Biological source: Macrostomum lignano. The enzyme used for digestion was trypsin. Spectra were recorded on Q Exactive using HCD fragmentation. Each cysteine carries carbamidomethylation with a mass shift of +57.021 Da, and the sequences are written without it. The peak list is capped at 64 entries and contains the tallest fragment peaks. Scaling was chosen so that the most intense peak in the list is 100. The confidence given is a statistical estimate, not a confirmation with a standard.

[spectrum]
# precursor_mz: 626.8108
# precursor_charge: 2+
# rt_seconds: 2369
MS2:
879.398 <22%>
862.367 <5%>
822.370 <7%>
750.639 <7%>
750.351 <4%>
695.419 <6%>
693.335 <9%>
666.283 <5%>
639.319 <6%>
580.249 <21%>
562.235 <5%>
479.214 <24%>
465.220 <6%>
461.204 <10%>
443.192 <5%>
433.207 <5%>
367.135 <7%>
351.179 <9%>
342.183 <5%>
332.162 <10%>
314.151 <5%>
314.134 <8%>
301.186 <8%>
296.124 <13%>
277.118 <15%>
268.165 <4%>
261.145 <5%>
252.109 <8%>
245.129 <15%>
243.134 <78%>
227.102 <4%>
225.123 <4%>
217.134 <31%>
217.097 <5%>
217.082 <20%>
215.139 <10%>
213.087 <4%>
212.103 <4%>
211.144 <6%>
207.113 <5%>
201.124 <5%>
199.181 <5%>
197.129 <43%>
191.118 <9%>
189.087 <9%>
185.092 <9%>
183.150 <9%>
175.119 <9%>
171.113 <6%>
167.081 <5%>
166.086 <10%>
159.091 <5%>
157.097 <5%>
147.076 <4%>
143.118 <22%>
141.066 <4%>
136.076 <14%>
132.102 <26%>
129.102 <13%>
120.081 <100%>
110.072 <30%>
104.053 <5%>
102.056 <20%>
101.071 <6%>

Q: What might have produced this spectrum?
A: {"VNHNDIEGIEL": "firm"}

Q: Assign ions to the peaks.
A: 102.056 (imm E), 110.072 (imm H), 132.102 (y1), 243.134 (y2-H2O), 261.145 (y2), 351.179 (b3), 367.135 (HND internal), 465.220 (b4), 562.235 (b5-H2O), 580.249 (b5), 693.335 (b6), 822.370 (b7), 862.367 (b8-NH3), 879.398 (b8)

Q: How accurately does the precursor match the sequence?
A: With a calculated m/z of 626.8120, the error comes to -2.0 ppm.